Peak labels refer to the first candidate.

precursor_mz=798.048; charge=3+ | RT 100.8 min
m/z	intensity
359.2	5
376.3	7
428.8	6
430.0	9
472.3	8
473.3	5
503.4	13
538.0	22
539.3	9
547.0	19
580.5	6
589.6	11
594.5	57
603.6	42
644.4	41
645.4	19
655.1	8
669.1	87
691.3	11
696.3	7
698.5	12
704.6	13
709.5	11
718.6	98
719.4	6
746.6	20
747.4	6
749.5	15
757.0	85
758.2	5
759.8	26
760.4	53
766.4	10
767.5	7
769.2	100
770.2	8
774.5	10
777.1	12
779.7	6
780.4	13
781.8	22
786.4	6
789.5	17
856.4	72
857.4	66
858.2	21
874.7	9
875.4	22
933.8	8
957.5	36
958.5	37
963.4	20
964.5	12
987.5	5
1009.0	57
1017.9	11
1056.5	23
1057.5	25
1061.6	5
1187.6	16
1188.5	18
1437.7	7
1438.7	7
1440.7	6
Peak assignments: 359.2 is y3 +PSR | 644.4 is y6 +PST | 856.4 is y8 +PD | 428.8 is y8²⁺ | 957.5 is y9 +T | 1056.5 is y10 +V | 1187.6 is y11 +M | 594.5 is y11²⁺ | 655.1 is y17³⁺ | 698.5 is b4 | 430.0 is b5²⁺ +C(+57.02) | 503.4 is b6²⁺ +F | 547.0 is b7²⁺ +S | 603.6 is b8²⁺ +I | 669.1 is b9²⁺ +M | 718.6 is b10²⁺ +V | 769.2 is b11²⁺ +T | 1017.9 is b16²⁺ | 987.5 is b6-H2O | 709.5 is b10-H2O²⁺ | 645.4 is y6 isotope
Proposed sequence: (+229.16)-AEMHC(+57.02)FSIMVTPDPSTPSR (confidence 99%)
Modifications: a TMT 6/10/11-plex tag on the N-terminus and carbamidomethylation on C5 | Chemical formula: C99[13C]4H163N26[15N]O32S3 | Theoretical neutral mass: 2391.1224 Da | Backbone bonds with an ion: 11 of 18 | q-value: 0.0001 | Source protein: tRNA (34-2'-O)-methyltransferase regulator WDR6 (WDR6, Q9NNW5) | Residues: 809-827 | Species: Homo sapiens

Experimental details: Taxonomy: Homo sapiens. The sample: run type: fraction series; strain: Jurkat; material: cells; health: T-cell acute lymphoblastic leukemia cell line; time: 4 hours; tmt channels: vehicle (DMSO) x3, ALV1 1 µM, ALV2 1 µM; fraction: 3. Proteins were proteolysed with trypsin. The instrument was Orbitrap Fusion Lumos, and the fragmentation method was CID. MS2 resolution: low (0.5 m/z tolerance).